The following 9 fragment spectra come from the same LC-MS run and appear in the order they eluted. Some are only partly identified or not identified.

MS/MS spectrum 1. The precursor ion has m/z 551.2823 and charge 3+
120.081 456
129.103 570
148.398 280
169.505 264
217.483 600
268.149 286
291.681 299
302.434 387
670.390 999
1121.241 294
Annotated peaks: -
Potential peptides: none found

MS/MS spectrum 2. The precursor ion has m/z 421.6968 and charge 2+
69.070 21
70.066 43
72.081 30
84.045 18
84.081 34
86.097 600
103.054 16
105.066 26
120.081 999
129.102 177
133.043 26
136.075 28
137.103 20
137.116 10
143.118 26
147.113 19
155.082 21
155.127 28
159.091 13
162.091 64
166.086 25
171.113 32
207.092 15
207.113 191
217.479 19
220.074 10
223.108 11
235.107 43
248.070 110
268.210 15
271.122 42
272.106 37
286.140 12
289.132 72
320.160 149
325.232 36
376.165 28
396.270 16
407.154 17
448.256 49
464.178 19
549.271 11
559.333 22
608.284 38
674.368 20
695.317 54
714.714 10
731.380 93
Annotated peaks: 166.086 = y1 | 223.108 = y2 | 320.160 = y3 | 448.256 = y4 | 608.284 = y5 | 695.317 = y6 | 235.107 = b2 | 207.113 = a2 | 155.082 = PG internal | 220.074 = SC(cam)-CO internal | 248.070 = SC(cam) internal | 289.132 = C(cam)K internal | 376.165 = SC(cam)K internal | 70.066 = immonium P | 84.081 = immonium K-NH3 | 120.081 = immonium F | 133.043 = immonium C(cam)
Potential peptides: {"FSC(cam)KPGF": 0.95}
PTMs: carbamidomethylation on C3 | Precursor error: -0.3 ppm

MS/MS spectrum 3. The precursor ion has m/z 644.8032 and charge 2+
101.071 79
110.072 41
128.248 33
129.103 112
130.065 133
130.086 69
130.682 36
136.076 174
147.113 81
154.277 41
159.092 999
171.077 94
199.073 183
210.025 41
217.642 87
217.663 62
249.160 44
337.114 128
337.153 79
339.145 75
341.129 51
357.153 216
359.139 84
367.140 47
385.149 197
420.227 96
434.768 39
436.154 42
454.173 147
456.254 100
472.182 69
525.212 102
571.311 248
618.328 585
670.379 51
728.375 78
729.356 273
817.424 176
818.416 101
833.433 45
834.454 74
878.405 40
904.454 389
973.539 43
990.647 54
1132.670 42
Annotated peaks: 147.113 = y1 | 420.227 = y3 | 618.328 = y5 | 817.424 = y7 | 904.454 = y8 | 199.073 = b2 | 385.149 = b3 | 472.182 = b4 | 129.103 = y1-H2O | 130.086 = y1-NH3 | 728.375 = y6-H2O | 729.356 = y6-NH3 | 367.140 = b3-H2O | 454.173 = b4-H2O | 525.212 = b5-H2O | 171.077 = a2 | 357.153 = a3 | 341.129 = PTC(cam)-H2O internal | 359.139 = PTC(cam) internal | 101.071 = immonium Q | 159.092 = immonium W
Potential peptides: {"(+26)-DGWSAQPTC(cam)IK": 0.85}
PTMs: an acetaldehyde adduct on the N-terminus and carbamidomethylation on C9 | Precursor error: +0.1 ppm

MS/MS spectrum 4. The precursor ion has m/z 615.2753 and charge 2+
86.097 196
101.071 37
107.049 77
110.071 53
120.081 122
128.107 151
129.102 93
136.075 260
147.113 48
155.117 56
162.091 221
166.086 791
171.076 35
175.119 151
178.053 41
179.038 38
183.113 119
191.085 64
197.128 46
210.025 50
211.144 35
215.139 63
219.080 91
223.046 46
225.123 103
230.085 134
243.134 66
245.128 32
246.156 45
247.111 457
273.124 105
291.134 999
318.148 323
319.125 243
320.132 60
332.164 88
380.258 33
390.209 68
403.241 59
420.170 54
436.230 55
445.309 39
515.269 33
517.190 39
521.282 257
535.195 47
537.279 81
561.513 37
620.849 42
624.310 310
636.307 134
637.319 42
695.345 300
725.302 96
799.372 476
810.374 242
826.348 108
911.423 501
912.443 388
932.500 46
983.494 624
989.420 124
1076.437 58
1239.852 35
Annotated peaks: 175.119 = y1 | 390.209 = y3 | 537.279 = y4 | 624.310 = y5 | 695.345 = y6 | 810.374 = y7 | 911.423 = y8 | 319.125 = b2 | 420.170 = b3 | 535.195 = b4 | 517.190 = b4-H2O | 291.134 = a2 | 120.081 = immonium F | 136.075 = immonium Y
Potential peptides: {"(+26)-EYTDASFTNR": 0.80}

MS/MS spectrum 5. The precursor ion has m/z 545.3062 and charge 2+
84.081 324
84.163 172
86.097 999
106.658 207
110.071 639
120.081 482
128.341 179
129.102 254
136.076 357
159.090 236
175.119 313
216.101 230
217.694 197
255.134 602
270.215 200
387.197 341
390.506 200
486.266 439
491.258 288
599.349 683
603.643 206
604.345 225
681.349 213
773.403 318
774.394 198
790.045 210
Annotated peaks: 175.119 = y1 | 387.197 = y3 | 486.266 = y4 | 599.349 = y5 | 255.134 = b2 | 491.258 = b4 | 604.345 = b5 | 86.097 = immonium L/I | 110.071 = immonium H
Potential peptides: {"(+26)-IDVHLVPDR": 0.85}
PTMs: an acetaldehyde adduct on the N-terminus | Precursor error: +0.0 ppm

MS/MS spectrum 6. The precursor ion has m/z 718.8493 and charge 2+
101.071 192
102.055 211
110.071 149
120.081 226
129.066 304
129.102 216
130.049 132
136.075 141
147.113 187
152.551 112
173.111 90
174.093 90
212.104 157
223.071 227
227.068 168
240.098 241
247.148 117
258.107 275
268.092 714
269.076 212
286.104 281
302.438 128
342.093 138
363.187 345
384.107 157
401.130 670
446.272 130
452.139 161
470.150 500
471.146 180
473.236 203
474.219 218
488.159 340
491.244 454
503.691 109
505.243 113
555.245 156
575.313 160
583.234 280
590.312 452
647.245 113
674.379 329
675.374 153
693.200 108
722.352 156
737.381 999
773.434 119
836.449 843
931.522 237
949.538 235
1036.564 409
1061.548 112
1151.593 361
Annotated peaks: 147.113 = y1 | 363.187 = y3 | 491.244 = y4 | 590.312 = y5 | 737.381 = y6 | 836.449 = y7 | 949.538 = y8 | 1036.564 = y9 | 1151.593 = y10 | 286.104 = b2 | 401.130 = b3 | 488.159 = b4 | 129.102 = y1-H2O | 473.236 = y4-H2O | 474.219 = y4-NH3 | 931.522 = y8-H2O | 268.092 = b2-H2O | 269.076 = b2-NH3 | 384.107 = b3-NH3 | 470.150 = b4-H2O | 583.234 = b5-H2O | 129.066 = a1 | 258.107 = a2 | 101.071 = immonium Q | 102.055 = immonium E | 120.081 = immonium F
Potential peptides: {"(ac)-NEDSLVFVQTDK": 0.80}

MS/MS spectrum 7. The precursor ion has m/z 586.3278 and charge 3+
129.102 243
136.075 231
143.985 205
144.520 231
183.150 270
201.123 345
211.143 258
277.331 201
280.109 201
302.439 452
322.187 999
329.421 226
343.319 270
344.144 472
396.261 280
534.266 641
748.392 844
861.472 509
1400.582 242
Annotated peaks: 322.187 = y2 | 534.266 = y4 | 748.392 = y6 | 861.472 = y7 | 344.144 = b3 | 201.123 = a2 | 183.150 = IP-CO internal | 211.143 = IP internal
Potential peptides: {"VEDIPLARITLPDFR with an M+2 precursor": 0.70}

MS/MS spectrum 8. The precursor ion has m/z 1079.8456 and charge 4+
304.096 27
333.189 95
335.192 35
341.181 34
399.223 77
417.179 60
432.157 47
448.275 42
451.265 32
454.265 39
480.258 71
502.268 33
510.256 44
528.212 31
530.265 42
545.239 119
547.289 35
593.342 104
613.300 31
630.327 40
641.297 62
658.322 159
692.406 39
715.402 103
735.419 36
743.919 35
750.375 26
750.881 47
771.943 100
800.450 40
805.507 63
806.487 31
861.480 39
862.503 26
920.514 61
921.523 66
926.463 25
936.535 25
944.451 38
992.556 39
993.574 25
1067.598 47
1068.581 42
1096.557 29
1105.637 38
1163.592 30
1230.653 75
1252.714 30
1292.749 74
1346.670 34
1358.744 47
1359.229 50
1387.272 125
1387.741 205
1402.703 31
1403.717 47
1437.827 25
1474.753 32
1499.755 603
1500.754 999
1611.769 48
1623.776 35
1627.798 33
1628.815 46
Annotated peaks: 335.192 = y3 | 448.275 = y4 | 735.419 = y7 | 921.523 = y9 | 992.556 = y10 | 1105.637 = y11 | 1252.714 = y12 | 1387.741 = y26++ | 451.265 = b4 | 936.535 = b8 | 1292.749 = b12 | 715.402 = b13++ | 771.943 = b14++ | 920.514 = b17++ | 1230.653 = y23-NH3++
Potential peptides: {"LLSHC(cam)LLVTLAAHLPAEFTPAVHASLDK(cm)FLASVSTVLTSK": 0.35}

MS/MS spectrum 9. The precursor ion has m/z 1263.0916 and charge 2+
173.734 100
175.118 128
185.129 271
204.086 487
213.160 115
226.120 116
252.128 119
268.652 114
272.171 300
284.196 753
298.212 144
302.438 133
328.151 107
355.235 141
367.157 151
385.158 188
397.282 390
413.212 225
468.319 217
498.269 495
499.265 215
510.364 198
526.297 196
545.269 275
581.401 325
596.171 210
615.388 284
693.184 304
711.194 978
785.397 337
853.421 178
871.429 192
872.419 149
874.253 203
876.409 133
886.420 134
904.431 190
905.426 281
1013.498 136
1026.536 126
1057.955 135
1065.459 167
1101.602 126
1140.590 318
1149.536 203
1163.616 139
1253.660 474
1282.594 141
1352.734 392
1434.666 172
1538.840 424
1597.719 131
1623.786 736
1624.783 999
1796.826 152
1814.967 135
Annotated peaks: 413.212 = y3 | 526.297 = y4 | 785.397 = y6 | 1026.536 = y8 | 1140.590 = y9 | 1253.660 = y10 | 1352.734 = y11 | 1538.840 = y13 | 1814.967 = y15 | 596.171 = b5 | 711.194 = b6 | 874.253 = b7 | 693.184 = b6-H2O
Potential peptides: {"M(ox)PC(triox)AEDYLSVVLNQLC(cam)VLHEK": 0.80}

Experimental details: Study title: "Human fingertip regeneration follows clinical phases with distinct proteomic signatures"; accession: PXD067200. The specimen is from Homo sapiens. Protease used: trypsin. Acquired on Q Exactive HF.